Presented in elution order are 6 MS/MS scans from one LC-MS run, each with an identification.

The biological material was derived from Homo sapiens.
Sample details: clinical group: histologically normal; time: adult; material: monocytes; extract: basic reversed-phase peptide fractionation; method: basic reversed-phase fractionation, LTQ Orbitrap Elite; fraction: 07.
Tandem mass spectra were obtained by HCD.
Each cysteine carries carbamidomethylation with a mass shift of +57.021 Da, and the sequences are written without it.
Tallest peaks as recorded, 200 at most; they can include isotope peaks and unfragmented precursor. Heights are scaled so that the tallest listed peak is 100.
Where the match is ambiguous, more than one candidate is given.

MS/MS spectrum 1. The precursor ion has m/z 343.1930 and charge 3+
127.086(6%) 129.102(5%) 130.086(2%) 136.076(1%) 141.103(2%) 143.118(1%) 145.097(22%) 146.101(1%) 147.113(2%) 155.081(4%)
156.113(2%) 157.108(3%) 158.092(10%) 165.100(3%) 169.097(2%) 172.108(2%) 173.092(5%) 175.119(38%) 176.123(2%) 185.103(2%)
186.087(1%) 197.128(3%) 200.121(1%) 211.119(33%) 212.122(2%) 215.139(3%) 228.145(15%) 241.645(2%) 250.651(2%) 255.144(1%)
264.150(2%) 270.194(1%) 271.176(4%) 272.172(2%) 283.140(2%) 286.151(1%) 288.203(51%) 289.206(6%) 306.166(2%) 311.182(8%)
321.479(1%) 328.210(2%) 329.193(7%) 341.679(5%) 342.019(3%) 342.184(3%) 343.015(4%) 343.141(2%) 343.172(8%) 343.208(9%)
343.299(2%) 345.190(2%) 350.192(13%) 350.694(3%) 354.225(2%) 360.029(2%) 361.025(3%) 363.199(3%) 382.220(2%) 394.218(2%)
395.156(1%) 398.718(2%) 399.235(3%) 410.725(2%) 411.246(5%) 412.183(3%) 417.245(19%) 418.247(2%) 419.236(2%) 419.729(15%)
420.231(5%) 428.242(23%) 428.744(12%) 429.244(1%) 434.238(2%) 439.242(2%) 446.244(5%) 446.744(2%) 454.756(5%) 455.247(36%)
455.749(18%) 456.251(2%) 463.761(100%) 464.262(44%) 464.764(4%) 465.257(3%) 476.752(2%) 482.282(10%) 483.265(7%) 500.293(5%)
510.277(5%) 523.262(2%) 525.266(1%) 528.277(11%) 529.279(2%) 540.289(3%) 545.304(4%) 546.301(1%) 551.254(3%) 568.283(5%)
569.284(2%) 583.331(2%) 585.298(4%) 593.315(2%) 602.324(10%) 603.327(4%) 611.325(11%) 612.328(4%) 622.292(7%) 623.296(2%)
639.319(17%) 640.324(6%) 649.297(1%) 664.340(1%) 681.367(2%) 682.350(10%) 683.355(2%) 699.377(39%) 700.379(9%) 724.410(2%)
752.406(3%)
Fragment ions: a2 145.10 | a2 M+1 146.10 | b2-18 155.08 | y1-18 157.11 | y1-17 158.09 | b3^2 165.10 | b2 173.09 | y1 175.12 | y1 M+1 176.12 | internal GQ 186.09 | y3-18^2 200.12 | internal AR 228.15 | y4-18^2 264.15 | y2-18 270.19 | y2-17 271.18 | internal PGQ 283.14 | y2 288.20 | y2 M+1 289.21 | b6^2 306.17 | b3-18 311.18 | b3 329.19 | y6^2 350.19 | y6^2 M+1 350.69 | internal ARPG 382.22 | y3-18 399.24 | internal PGQE 412.18 | y3 417.25 | y3 M+1 418.25 | y7-18^2 419.24 | y7-17^2 419.73 | y7-17^2 M+1 420.23 | y7^2 428.24 | y7^2 M+1 428.74 | y7^2 M+2 429.24 | internal RPGQ 439.24 | y8-18^2 454.76 | y8-17^2 455.25 | y8-17^2 M+1 455.75 | y8-17^2 M+2 456.25 | y8^2 463.76 | y8^2 M+1 464.26 | y8^2 M+2 464.76 | b5-18 465.26 | b5 483.27 | internal PGQEI 525.27 | y4-17 528.28 | y4-17 M+1 529.28 | y4 545.30 | a6 583.33 | y5-17 585.30 | b6-18 593.32 | y5 602.32 | y5 M+1 603.33 | b6 611.33 | b6 M+1 612.33 | y6-18 681.37 | y6-17 682.35 | y6-17 M+1 683.36 | y6 699.38 | y6 M+1 700.38
Candidate sequences:
1) TARPGQEIR: almost certain
Mods: none
Elemental formula: C42H74N16O14
Bond coverage: 8 of 8

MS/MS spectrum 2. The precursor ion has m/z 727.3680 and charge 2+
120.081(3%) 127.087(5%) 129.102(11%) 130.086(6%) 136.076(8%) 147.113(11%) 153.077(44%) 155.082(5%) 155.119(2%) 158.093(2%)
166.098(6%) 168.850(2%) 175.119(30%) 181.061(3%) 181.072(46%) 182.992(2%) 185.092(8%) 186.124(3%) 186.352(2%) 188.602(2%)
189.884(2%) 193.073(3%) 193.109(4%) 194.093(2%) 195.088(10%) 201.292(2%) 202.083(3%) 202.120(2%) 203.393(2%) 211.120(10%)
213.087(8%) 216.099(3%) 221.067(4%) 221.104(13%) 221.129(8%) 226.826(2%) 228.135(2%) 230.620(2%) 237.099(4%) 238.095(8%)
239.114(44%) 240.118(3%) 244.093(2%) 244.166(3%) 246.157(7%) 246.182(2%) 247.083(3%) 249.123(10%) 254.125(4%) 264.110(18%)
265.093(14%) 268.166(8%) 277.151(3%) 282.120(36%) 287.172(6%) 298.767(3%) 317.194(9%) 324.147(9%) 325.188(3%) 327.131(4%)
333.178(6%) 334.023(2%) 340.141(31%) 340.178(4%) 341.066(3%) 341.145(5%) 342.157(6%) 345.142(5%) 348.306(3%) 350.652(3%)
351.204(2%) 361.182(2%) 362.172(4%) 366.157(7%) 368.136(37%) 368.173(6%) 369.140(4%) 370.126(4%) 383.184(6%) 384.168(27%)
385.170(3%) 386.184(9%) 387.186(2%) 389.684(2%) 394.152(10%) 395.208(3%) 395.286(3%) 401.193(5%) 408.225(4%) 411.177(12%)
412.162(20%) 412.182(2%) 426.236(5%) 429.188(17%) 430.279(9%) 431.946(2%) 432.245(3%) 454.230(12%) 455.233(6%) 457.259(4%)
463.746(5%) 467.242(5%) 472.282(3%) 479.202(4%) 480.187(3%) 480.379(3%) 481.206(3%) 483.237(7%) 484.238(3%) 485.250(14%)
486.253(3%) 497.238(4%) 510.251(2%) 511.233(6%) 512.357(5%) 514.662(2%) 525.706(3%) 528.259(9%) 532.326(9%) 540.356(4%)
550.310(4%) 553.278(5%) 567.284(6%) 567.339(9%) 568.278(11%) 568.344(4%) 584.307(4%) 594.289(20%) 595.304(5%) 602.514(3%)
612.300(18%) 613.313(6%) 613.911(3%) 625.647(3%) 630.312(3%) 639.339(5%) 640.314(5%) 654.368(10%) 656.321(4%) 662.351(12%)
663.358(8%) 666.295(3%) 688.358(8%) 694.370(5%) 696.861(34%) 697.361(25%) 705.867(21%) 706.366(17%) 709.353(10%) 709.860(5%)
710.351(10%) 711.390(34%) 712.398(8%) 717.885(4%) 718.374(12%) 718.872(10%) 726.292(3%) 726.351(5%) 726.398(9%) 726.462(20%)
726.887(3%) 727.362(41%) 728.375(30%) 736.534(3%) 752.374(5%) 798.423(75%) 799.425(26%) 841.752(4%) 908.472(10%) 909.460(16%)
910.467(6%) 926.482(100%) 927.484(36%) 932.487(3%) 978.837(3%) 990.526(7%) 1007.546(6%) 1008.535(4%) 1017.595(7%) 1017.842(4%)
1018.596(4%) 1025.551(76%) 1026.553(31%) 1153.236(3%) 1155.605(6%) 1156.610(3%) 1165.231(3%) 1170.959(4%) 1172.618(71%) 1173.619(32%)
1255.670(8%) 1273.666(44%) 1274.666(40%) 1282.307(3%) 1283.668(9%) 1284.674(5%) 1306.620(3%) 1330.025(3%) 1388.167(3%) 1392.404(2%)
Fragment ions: imm. F 120.08 | a1 153.08 | y1-17 158.09 | y1 175.12 | b1 181.07 | internal QS 216.10 | internal TF-28 221.13 | internal VQ 228.14 | y2 246.16 | internal TF 249.12 | a2 254.13 | b2-18 264.11 | b2 282.12 | y3 317.19 | a3 401.19 | b3-18 411.18 | b3-18 M+1 412.18 | b3 429.19 | y4 430.28 | y9^2 463.75 | b4-18 510.25 | b4 528.26 | y5-17 550.31 | y5 567.34 | y5 M+1 568.34 | b12^2 640.31 | y6 654.37 | b5 656.32 | y7-17 694.37 | y7 711.39 | y7 M+1 712.40 | y8 798.42 | y8 M+1 799.43 | y9-18 908.47 | y9-17 909.46 | y9-17 M+1 910.47 | y9 926.48 | y9 M+1 927.48 | y10-18 1007.55 | y10 1025.55 | y10 M+1 1026.55 | y11 1172.62 | y11 M+1 1173.62 | y12 1273.67 | y12 M+1 1274.67
Candidate sequences:
1) [+43.0058]-HTFVQSGSHLAAR: almost certain
Mods: carbamylation on the N-terminus
Elemental formula: C62H96N22O19
Bond coverage: 12 of 12

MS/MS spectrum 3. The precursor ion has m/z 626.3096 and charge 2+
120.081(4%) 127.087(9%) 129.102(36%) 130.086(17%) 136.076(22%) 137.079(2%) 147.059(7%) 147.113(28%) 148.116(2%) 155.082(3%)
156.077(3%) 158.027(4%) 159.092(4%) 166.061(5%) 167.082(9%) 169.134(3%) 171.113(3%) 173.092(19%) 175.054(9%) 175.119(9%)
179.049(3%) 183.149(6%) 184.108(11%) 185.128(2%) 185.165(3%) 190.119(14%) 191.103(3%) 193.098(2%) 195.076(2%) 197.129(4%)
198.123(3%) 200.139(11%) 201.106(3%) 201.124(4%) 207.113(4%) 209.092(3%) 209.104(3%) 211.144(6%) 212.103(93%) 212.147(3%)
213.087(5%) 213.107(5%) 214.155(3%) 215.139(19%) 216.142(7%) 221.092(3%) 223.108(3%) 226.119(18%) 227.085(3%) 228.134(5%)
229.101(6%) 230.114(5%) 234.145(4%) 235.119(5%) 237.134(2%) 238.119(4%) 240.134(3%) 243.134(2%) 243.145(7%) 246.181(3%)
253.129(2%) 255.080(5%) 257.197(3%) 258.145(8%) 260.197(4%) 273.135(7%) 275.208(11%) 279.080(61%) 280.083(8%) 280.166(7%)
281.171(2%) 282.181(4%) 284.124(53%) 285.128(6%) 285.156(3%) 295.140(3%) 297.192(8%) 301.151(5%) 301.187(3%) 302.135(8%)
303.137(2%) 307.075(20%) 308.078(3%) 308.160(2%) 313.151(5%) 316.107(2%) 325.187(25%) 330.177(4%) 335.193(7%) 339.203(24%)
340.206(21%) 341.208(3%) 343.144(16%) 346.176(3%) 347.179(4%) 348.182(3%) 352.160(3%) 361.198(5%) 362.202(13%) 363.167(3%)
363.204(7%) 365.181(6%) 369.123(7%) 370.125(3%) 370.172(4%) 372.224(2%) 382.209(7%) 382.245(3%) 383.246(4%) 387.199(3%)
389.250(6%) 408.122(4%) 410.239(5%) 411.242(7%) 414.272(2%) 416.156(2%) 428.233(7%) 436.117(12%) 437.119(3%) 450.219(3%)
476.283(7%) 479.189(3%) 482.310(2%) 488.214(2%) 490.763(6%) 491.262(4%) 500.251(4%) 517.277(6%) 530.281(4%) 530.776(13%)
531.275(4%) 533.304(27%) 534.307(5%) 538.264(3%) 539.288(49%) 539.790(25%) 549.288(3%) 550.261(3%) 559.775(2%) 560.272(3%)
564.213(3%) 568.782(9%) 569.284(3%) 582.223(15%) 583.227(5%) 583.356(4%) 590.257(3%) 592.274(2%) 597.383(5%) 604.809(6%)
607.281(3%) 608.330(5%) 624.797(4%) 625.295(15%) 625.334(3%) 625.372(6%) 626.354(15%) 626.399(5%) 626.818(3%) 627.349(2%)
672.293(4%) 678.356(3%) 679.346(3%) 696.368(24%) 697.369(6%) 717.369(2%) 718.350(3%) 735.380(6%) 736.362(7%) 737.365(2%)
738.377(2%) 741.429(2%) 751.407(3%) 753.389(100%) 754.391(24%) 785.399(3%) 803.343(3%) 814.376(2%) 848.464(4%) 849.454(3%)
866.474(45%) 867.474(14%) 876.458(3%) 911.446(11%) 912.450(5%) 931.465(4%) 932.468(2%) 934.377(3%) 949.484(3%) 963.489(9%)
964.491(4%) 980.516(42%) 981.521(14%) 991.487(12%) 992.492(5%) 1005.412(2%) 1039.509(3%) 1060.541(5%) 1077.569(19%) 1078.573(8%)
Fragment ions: y1-18 129.10 | y1-17 130.09 | imm. Y 136.08 | imm. Y M+1 137.08 | a1 147.06 | y1 147.11 | y1 M+1 148.12 | b1 175.05 | y2-18 257.20 | y2 275.21 | internal NIG 285.16 | internal PNI 325.19 | internal SNK 330.18 | b3-17 369.12 | b3-17 M+1 370.13 | y3-17 372.22 | internal PNIG 382.21 | internal GSNK 387.20 | y3 389.25 | y4 476.28 | y9^2 490.76 | y9^2 M+1 491.26 | y10-18^2 530.28 | y10-17^2 530.78 | y10-17^2 M+1 531.28 | y5 533.30 | y5 M+1 534.31 | y10^2 539.29 | y10^2 M+1 539.79 | y6-18 678.36 | y6-17 679.35 | y6 696.37 | y6 M+1 697.37 | y7-18 735.38 | y7-17 736.36 | y7-17 M+1 737.37 | y7 753.39 | y7 M+1 754.39 | y8-18 848.46 | y8-17 849.45 | y8 866.47 | y8 M+1 867.47 | y9-17 963.49 | y9-17 M+1 964.49 | y9 980.52 | y9 M+1 981.52 | y10-17 1060.54 | y10 1077.57 | y10 M+1 1078.57
Candidate sequences:
1) [+43.0058]-MPNIGYGSNKK: almost certain
Mods: carbamylation on the N-terminus
Elemental formula: C53H86N16O17S
Bond coverage: 10 of 10

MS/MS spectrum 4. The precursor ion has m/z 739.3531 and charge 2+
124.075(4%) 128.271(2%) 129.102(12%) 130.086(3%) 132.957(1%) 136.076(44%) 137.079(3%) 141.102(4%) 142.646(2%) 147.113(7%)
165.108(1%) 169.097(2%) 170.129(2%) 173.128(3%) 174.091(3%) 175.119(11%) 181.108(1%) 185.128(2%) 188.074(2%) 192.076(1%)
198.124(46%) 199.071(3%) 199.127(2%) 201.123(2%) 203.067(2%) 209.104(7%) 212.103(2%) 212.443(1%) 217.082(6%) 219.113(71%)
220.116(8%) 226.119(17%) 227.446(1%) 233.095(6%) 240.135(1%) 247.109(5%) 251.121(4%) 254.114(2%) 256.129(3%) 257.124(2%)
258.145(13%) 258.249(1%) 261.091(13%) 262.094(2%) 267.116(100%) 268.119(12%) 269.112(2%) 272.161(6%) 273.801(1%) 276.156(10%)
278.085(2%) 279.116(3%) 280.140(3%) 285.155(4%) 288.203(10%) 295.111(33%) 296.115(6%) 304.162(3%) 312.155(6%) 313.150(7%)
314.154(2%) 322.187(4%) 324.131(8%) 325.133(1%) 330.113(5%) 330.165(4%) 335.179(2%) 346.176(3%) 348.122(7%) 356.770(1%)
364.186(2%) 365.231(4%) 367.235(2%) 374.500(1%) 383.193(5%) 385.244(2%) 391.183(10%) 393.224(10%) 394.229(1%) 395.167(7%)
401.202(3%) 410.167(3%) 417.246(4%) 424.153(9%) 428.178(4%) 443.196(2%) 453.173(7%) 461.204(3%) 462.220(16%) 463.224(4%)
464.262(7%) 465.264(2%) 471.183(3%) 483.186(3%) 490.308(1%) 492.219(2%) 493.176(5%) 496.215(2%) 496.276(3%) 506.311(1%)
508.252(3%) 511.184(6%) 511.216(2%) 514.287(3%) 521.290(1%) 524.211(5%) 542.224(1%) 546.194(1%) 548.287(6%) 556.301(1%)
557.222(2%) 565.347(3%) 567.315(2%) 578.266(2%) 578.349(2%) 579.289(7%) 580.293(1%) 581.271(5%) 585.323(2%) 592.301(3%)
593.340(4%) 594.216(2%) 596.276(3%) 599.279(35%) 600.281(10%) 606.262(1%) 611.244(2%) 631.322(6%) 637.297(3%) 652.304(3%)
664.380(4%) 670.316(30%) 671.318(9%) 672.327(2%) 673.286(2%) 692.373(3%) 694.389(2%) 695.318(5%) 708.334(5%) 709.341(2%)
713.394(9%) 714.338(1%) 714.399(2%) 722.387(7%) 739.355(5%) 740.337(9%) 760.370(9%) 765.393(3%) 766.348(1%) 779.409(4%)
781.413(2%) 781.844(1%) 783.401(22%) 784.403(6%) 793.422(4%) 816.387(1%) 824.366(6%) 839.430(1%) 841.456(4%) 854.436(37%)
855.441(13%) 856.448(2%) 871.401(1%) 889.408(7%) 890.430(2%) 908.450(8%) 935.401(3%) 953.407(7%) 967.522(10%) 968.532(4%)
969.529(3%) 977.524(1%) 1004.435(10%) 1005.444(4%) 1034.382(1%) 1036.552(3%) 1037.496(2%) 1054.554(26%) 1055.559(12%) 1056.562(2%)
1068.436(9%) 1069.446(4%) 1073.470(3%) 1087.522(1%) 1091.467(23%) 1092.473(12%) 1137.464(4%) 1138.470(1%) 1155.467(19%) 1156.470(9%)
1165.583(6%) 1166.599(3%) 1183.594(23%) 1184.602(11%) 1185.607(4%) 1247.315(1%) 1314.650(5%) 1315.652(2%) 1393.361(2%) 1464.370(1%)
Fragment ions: y1-18 129.10 | y1-17 130.09 | imm. Y 136.08 | imm. Y M+1 137.08 | y1 147.11 | internal SL-28 173.13 | internal AH-28 181.11 | internal LA 185.13 | internal ES-18 199.07 | internal SL 201.12 | internal AH 209.10 | internal ES 217.08 | internal ME-28 233.10 | y2-18 258.15 | internal ME 261.09 | internal ME M+1 262.09 | a2 267.12 | a2 M+1 268.12 | internal SLA 272.16 | y2 276.16 | internal AHA 280.14 | b2 295.11 | b2 M+1 296.12 | internal ESL-18 312.16 | internal LAH 322.19 | internal HAD 324.13 | internal HAD M+1 325.13 | internal MES-18 330.11 | internal ESL 330.17 | internal MES 348.12 | internal SLAL 385.24 | y3 391.18 | internal ALAH 393.22 | internal ALAH M+1 394.23 | internal AHAD 395.17 | internal ESLA 401.20 | b3 424.15 | internal HADE 453.17 | internal MESL 461.20 | y4 462.22 | y4 M+1 463.22 | b4-18 493.18 | b4 511.18 | y5-18 581.27 | y11^2 592.30 | y5 599.28 | y5 M+1 600.28 | b5-18 606.26 | y6-18 652.30 | y6 670.32 | y6 M+1 671.32 | y6 M+2 672.33 | p^2 739.36 | y7-18 765.39 | y7 783.40 | y7 M+1 784.40 | y8 854.44 | y8 M+1 855.44 | y8 M+2 856.45 | y9 967.52 | y9 M+1 968.53 | y9 M+2 969.53 | y10-18 1036.55 | y10 1054.55 | y10 M+1 1055.56 | y10 M+2 1056.56 | b10 1087.52 | y11-18 1165.58 | y11 1183.59 | y11 M+1 1184.60 | y11 M+2 1185.61
Candidate sequences:
1) YMESLALAHADEK: almost certain
Mods: none
Elemental formula: C64H100N16O22S
Bond coverage: 11 of 12

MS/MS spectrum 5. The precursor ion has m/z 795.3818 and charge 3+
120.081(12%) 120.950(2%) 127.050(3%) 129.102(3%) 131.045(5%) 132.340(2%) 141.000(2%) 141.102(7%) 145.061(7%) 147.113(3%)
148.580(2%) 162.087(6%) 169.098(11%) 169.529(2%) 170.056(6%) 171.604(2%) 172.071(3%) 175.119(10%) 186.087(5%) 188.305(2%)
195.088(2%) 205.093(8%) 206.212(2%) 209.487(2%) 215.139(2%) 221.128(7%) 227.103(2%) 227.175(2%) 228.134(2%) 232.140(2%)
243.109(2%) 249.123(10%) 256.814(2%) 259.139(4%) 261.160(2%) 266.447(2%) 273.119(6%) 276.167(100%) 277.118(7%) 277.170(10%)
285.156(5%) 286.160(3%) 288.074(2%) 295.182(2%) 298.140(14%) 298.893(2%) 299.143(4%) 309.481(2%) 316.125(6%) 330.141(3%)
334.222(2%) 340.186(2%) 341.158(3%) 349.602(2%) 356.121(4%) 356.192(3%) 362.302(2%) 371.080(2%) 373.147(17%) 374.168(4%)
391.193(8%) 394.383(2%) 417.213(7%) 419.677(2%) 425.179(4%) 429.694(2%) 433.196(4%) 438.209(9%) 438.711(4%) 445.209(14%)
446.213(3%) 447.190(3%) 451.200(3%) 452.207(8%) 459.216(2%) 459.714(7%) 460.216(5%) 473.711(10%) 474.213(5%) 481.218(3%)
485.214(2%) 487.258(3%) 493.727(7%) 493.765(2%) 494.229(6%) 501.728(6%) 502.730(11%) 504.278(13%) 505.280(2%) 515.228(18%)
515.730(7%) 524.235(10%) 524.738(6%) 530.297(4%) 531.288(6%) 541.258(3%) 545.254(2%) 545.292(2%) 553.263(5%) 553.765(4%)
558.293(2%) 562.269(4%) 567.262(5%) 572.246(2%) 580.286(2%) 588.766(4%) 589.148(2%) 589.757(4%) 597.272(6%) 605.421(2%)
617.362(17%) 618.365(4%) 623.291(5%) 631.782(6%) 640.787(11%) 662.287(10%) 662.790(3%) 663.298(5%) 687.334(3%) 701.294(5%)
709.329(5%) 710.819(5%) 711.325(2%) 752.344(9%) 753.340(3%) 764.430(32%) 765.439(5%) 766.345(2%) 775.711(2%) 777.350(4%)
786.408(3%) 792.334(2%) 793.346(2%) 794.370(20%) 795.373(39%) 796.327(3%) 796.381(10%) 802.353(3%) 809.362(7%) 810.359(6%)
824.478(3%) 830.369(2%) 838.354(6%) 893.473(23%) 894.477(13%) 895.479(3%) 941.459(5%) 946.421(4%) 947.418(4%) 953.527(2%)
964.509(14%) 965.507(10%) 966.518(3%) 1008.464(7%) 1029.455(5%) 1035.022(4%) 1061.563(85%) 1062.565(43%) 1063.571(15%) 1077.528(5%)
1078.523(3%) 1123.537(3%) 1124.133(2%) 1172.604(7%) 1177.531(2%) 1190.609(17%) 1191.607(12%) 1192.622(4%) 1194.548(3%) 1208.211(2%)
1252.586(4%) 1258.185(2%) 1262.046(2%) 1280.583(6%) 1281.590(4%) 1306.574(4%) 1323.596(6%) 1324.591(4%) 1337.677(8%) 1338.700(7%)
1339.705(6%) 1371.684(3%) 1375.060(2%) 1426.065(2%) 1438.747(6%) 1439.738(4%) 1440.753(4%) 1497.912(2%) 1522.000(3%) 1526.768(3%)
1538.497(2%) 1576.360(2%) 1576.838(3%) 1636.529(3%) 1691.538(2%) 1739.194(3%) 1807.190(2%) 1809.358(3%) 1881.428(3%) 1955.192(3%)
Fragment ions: imm. F 120.08 | b1 131.05 | internal PA-28 141.10 | internal PA 169.10 | b2-18 170.06 | y1 175.12 | internal GQ 186.09 | internal GH 195.09 | internal TF-28 221.13 | internal EP 227.10 | internal II 227.18 | internal GQG 243.11 | internal TF 249.12 | y2-17 259.14 | internal FI 261.16 | y2 276.17 | internal FE 277.12 | y2 M+1 277.17 | internal EPA 298.14 | internal EPA M+1 299.14 | b3 316.13 | b4-17 356.12 | internal GQGL 356.19 | b4 373.15 | y3-17 374.17 | y3 391.19 | internal EGHT 425.18 | internal FEPA 445.21 | internal FEPA M+1 446.21 | b9^2 473.71 | b9^2 M+1 474.21 | y4-17 487.26 | y4 504.28 | y4 M+1 505.28 | b10-18^2 515.23 | b10-18^2 M+1 515.73 | b10^2 524.24 | b10^2 M+1 524.74 | y9^2 531.29 | internal PAEFI 558.29 | b11-18^2 588.77 | y5 617.36 | y5 M+1 618.37 | b6 623.29 | b12^2 662.29 | b12^2 M+1 662.79 | b13^2 710.82 | b13^2 M+1 711.33 | y6 764.43 | y6 M+1 765.44 | b8-17 792.33 | b15-17^2 802.35 | b8 809.36 | b8 M+1 810.36 | y7 893.47 | y7 M+1 894.48 | y7 M+2 895.48 | b9 946.42 | b9 M+1 947.42 | y8 964.51 | y8 M+1 965.51 | y8 M+2 966.52 | b10-18 1029.46 | y18^2 1035.02 | y9 1061.56 | y9 M+1 1062.57 | y9 M+2 1063.57 | y10-18 1172.60 | y10 1190.61 | y10 M+1 1191.61 | y11 1337.68
Candidate sequences:
1) [+43.0058]-SGQGLHEGHTFEPAEFIIDTR: almost certain
Mods: carbamylation on the N-terminus
Elemental formula: C104H154N30O35
Bond coverage: 17 of 20

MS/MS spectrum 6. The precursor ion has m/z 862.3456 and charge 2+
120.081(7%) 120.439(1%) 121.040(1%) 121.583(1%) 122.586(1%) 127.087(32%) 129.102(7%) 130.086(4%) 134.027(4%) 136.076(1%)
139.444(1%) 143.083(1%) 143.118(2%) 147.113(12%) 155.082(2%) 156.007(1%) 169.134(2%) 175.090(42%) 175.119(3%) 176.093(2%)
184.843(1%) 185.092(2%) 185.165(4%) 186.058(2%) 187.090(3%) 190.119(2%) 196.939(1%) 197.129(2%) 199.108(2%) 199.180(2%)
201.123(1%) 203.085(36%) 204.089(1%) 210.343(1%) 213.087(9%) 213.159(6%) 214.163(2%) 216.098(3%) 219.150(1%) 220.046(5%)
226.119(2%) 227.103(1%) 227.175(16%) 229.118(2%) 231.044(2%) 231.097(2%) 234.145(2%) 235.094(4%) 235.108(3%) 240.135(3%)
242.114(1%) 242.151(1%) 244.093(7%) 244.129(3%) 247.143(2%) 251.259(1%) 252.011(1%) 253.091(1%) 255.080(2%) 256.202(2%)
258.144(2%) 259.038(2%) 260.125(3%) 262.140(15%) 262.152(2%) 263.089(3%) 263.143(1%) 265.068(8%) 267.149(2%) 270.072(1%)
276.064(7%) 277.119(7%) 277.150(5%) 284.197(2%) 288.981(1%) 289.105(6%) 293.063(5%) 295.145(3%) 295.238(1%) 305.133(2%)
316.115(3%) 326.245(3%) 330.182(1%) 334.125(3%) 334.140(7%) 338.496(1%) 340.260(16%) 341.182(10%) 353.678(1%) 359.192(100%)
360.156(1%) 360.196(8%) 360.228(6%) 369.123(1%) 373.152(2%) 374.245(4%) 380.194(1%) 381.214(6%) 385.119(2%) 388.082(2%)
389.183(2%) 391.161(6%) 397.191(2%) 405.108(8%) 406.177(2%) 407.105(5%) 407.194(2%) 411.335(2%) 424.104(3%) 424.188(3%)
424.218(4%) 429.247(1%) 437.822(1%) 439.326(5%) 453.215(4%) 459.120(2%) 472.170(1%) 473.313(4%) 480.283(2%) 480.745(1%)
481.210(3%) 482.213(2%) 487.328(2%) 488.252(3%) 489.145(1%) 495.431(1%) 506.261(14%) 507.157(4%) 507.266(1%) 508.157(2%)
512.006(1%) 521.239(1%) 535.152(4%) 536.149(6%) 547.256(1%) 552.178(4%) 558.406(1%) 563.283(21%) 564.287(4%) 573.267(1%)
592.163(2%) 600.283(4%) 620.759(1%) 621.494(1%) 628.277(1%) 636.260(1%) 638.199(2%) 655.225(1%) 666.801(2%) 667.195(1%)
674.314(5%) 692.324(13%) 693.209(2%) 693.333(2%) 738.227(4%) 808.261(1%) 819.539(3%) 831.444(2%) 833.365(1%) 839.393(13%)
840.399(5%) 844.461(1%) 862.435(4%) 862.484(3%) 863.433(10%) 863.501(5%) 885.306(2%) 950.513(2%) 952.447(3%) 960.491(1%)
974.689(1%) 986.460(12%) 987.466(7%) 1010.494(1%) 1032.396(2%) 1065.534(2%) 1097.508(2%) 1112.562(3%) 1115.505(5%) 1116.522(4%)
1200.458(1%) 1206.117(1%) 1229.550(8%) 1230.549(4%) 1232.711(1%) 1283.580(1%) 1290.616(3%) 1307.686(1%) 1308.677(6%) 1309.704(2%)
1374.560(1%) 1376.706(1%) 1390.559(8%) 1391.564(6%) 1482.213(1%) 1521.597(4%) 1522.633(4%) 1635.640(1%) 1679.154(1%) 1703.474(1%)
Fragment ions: imm. F 120.08 | y1-18 129.10 | y1-17 130.09 | y1 147.11 | a2 175.09 | a2 M+1 176.09 | internal PD-28 185.09 | b2 203.09 | b2 M+1 204.09 | internal PD 213.09 | internal MM-28 235.09 | y2-18 244.13 | y2 262.14 | internal MM 263.09 | y2 M+1 263.14 | internal FF-28 267.15 | internal CN[+0.9840] 276.06 | internal EF 277.12 | internal FF 295.15 | b3-18 316.12 | b3 334.13 | internal FEG 334.14 | y3-18 341.18 | y3 359.19 | internal FPD 360.16 | y3 M+1 360.20 | internal CN[+0.9840]E 405.11 | internal EFF-18 406.18 | internal MCN[+0.9840] 407.11 | internal EFF 424.19 | internal FFEG 481.21 | internal FFEG M+1 482.21 | y4-18 488.25 | y4 506.26 | y4 M+1 507.27 | internal MCN[+0.9840]E 536.15 | internal CN[+0.9840]EF 552.18 | y5 563.28 | y5 M+1 564.29 | y6-18 674.31 | y6 692.32 | y6 M+1 693.33 | b6 738.23 | y7 839.39 | y7 M+1 840.40 | y8 986.46 | y8 M+1 987.47 | y9 1115.51 | y11 1390.56 | y11 M+1 1391.56 | y12 1521.60
Candidate sequences:
1) AMMCN[+0.9840]EFFEGFPDK: almost certain
Mods: deamidation on N5
Elemental formula: C76H106N16O24S3
Bond coverage: 11 of 13